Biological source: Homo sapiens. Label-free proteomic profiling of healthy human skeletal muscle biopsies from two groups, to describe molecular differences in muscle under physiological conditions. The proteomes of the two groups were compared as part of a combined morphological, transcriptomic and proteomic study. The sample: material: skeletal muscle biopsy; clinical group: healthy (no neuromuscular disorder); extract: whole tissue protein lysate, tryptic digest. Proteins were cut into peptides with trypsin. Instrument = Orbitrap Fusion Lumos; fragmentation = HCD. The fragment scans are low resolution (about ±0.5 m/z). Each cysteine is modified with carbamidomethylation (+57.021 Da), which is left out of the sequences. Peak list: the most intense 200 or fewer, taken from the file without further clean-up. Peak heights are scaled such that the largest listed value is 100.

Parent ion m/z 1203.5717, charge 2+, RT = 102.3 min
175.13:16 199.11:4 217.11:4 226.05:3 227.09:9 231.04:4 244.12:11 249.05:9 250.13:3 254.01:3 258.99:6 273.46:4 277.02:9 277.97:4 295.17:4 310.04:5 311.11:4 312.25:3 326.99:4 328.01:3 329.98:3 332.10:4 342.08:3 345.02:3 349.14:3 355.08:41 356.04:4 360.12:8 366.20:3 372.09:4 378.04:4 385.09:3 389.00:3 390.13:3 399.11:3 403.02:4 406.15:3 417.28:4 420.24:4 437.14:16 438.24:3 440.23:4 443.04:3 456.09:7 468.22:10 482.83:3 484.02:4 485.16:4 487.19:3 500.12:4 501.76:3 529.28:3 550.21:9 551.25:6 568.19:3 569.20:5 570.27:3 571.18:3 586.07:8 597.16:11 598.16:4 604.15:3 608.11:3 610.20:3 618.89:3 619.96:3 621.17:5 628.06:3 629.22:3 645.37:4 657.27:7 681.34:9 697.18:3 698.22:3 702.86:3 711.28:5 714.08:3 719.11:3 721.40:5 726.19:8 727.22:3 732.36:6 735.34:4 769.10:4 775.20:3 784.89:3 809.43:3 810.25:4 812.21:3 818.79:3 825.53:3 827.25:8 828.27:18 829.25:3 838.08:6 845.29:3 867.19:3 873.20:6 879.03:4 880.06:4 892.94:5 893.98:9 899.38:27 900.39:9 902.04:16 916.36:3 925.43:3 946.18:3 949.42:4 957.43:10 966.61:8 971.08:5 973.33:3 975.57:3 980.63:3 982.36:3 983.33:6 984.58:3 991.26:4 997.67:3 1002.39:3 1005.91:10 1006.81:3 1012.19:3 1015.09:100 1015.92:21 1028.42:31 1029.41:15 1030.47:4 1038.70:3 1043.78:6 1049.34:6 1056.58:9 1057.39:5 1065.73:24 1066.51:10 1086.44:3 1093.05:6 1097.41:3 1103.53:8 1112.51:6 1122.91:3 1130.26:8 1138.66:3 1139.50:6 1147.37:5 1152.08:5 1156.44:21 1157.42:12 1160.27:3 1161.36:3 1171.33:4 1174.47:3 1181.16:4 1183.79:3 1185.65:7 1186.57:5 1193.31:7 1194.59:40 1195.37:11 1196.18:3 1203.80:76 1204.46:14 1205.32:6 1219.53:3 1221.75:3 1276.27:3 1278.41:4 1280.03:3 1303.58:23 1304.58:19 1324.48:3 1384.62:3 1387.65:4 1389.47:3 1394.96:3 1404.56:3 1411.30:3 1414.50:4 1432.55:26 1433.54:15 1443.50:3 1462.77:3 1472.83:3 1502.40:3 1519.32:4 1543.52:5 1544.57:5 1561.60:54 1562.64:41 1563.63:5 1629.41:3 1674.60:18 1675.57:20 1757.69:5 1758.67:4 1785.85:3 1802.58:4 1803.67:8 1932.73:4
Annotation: y1 = 175.13 | a2 = 249.05 | b2-H2O = 258.99 | b2 = 277.02 | b3-H2O = 360.12 | b3 = 378.04 | y3 = 437.14 | y3 iso1 = 438.24 | y4 = 550.21 | b5-H2O = 586.07 | b5 = 604.15 | y5 = 681.34 | b7-H2O = 827.25 | y6 or b7-NH3 = 828.27 | b7 = 845.29 | y7 = 899.38 | y7 iso1 = 900.39 | y14(2+) = 902.04 | b8-NH3 or y15-H2O(2+) = 957.43 | y15(2+) = 966.61 | y16-H2O(2+) = 1005.91 | y16(2+) = 1015.09 | y8 = 1028.42 | y8 iso1 = 1029.41 | y17-H2O(2+) = 1056.58 | y17(2+) = 1065.73 | b9-NH3 = 1086.44 | y9 = 1156.44 | y9 iso1 = 1157.42 | prec-H2O(2+) = 1194.59 | y10 = 1303.58 | y10 iso1 = 1304.58 | y11 = 1432.55 | y11 iso1 = 1433.54 | y12 = 1561.60 | y12 iso1 = 1562.64 | y13 = 1674.60 | y13 iso1 = 1675.57
Proposed peptide: EFTPEQIEEFKEAFMLFDR, 99%
Mods: none; Formula: C111H160N24O34S; Monoisotopic mass: 2405.1249 Da; Mass error: +1.6 ppm; Intensity explained: 46%; Bond coverage: 15 of 18; Measured neutral mass: 2405.129 Da; Cleavage: one end was not made by the enzyme